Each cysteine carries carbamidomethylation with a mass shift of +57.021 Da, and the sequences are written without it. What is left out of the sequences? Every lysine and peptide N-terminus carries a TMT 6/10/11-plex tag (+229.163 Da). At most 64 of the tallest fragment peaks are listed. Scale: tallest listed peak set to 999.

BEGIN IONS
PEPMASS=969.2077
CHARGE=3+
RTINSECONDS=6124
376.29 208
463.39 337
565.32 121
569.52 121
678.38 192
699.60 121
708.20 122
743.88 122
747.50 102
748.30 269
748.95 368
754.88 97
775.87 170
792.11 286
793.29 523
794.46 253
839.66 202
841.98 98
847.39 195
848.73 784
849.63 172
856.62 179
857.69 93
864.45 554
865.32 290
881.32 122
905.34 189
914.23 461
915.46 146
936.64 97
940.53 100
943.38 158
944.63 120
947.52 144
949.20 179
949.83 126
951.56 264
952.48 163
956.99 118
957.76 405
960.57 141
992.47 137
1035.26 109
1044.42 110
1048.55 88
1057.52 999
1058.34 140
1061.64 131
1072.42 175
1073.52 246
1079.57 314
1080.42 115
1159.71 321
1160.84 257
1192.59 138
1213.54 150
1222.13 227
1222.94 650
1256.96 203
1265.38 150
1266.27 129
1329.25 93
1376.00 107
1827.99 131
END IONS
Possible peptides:
1. LLISSLSESPASVSILSQADNTSK - near certain
Molecular formula: C120[13C]8H219N29[15N]2O44; Explained intensity: 54%; Backbone bonds with an ion: 12 of 23; Taxon: Homo sapiens; Precursor neutral mass: 2904.601 Da; Residues whose order the peaks leave open: L1-I3, S4-L6, S7-S9, P10-S12, V13-I15, N21-T22
Fragment annotation:
m/z 376.29: y1
m/z 463.39: y2
m/z 569.52: b3
m/z 678.38: y4
m/z 708.20: b12(2+)
m/z 792.11: b14-18(2+)
m/z 793.29: y5
m/z 794.46: y5 13C
m/z 847.39: y6-17
m/z 848.73: b15-18(2+)
m/z 856.62: b6
m/z 864.45: y6
m/z 865.32: y6 13C
m/z 914.23: b16(2+)
m/z 957.76: b17(2+)
m/z 992.47: y7
m/z 1057.52: b19(2+)
m/z 1061.64: y8-18
m/z 1079.57: y8
m/z 1080.42: y8 13C
m/z 1159.71: b9
m/z 1160.84: b9 13C
m/z 1192.59: y9
m/z 1222.13: b22(2+)

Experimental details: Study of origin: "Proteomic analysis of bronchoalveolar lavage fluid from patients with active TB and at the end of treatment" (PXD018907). Biological source: Homo sapiens. Exploratory study of the host proteome in bronchoalveolar lavage fluid supernatant from tuberculosis patients, comparing active pretreatment TB cases with clinically cured patients at the end of standard 6-month therapy (one of whom later relapsed). All ten patient samples were multiplexed in a single TMT 10-plex set and fractionated into 10 fractions before LC-MS. Conditions of this sample: material: bronchoalveolar lavage fluid supernatant; mixed groups: active TB pretreatment and end of treatment in one TMT set; extract: albumin and IgG depleted, C18 StageTip fractionated peptides; fraction: fraction 9. Enzyme used for proteolysis: trypsin. Fragmentation was carried out by CID, with Orbitrap Fusion Lumos as the instrument. Expect fragment mass errors of up to 0.5 m/z.